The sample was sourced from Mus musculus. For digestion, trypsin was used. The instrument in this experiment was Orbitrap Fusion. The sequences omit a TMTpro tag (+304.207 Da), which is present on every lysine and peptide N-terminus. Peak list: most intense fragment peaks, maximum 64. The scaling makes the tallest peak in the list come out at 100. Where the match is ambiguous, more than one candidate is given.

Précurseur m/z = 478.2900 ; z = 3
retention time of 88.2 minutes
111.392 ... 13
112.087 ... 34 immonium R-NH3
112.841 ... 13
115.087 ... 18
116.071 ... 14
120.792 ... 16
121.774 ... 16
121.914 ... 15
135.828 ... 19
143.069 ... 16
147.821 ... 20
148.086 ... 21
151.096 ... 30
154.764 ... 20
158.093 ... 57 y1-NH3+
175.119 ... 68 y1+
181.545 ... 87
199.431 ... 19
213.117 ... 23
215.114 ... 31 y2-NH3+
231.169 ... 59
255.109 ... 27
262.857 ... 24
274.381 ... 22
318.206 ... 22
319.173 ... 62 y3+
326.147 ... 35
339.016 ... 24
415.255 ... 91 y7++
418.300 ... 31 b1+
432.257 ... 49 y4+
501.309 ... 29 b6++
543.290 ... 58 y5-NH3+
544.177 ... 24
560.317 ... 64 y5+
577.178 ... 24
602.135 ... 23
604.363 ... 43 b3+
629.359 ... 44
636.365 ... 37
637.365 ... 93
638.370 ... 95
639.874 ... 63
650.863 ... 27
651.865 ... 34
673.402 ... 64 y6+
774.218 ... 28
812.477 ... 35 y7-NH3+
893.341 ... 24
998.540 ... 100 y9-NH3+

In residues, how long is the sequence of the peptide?
10 residues long.

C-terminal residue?
R = arginine.

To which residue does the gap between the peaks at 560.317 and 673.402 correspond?
The match is leucine or isoleucine (L/I): gap 113.085, residue mass 113.084.

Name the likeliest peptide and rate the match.
- LADRIQLSGR (very strong)

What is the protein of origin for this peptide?
Rap guanine nucleotide exchange factor 2 (Rapgef2, Q8CHG7), residues 675 to 684.

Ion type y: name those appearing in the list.
y1, y3, y4, y5, y6 and y7.

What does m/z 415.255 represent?
m/z 415.255 is y7++: the last 7 residues (RIQLSGR), charge 2+.